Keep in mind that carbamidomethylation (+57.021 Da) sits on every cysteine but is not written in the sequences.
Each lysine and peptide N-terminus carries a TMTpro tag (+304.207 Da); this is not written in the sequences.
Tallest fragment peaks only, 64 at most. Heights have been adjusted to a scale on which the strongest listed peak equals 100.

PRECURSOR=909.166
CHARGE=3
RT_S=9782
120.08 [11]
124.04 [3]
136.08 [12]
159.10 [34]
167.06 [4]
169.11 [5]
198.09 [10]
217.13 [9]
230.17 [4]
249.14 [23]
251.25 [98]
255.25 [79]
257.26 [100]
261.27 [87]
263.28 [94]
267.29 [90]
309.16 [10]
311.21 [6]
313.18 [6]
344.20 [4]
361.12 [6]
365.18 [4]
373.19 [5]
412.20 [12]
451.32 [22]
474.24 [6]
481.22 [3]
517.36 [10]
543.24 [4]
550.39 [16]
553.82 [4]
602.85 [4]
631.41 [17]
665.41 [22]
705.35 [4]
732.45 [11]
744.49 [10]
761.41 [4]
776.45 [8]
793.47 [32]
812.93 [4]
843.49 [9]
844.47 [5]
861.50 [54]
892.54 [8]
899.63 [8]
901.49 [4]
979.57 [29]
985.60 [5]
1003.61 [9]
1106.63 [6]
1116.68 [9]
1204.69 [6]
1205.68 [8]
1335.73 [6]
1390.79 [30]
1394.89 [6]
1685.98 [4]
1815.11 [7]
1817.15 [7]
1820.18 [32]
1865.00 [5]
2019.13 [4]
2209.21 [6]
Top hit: IVNTEPFVMPWQSVQDVK, 99%
Mods: only the fixed ones
Formula: C113[13C]14H199N25[15N]4O34S
Share of listed intensity explained: 27%
Bonds covered: 12 of 17
Observed mass: 2724.476 Da
Order not fixed by the main ion series: I1-V2, P6-V8, P10-Q12
Identified fragments: b5+ (861.50), y4+ (793.47), y9+ (1390.79), y6+ (979.57), y3+ (665.41), y1+ (451.32), b3+ (631.41), y2+ (550.39), immonium F (120.08), b4+ (732.45), b2+ (517.36), b5-H2O+ (843.49), b8+ iso1 (1205.68), y5+ (892.54), y4-NH3+ (776.45), b8+ (1204.69), b9+ (1335.73), y13+ (1865.00), b5-NH3+ (844.47), y10++ (761.41)

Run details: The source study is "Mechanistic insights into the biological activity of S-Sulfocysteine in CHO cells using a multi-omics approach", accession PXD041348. Origin (species): Cricetulus griseus. Sample conditions: run type: fraction series; strain: CHO-K1 GS; material: cells; extract: tryptic peptides, high pH reversed-phase fraction; fraction: fraction 4. Digestion was done with trypsin. Acquired on timsTOF Pro.